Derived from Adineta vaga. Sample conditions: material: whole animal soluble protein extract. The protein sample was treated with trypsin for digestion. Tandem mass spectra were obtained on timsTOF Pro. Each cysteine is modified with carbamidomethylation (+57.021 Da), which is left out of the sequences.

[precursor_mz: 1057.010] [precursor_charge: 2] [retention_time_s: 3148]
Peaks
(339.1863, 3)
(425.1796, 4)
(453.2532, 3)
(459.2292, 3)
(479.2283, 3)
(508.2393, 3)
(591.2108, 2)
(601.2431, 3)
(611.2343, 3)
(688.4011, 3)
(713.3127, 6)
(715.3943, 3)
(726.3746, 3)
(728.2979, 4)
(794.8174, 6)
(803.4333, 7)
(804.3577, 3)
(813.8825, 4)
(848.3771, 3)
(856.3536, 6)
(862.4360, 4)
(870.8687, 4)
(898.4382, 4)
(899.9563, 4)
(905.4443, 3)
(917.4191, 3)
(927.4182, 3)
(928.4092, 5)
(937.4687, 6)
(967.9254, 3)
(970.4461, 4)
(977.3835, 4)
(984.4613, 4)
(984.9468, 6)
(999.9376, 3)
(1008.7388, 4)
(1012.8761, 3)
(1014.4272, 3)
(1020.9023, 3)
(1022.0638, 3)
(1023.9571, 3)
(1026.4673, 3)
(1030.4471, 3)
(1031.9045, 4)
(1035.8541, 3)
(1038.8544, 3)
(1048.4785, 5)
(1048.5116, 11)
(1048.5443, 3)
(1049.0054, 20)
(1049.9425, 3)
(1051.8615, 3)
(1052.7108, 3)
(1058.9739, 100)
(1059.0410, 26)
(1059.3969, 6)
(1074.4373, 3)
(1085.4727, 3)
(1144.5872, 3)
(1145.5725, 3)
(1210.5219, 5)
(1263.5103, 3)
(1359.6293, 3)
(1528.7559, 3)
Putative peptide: DAEHFQQIGHFDSNNILK - strong
PTMs: none
Formula: C93H137N27O30
Observed mass: 2112.005 Da
Order not shown by the fragments: D1-Q6, H10-F11, S13-N15, L17-K18
Fragment matches:
688.40  y(6)
803.43  y(7)
1144.59  y(10)
728.30  b(6)
856.35  b(7)
1026.47  b(9)
713.31  b(12)^2
870.87  b(15)^2
927.42  b(16)^2
1048.51  parent-17^2
1049.01  parent-17^2 13C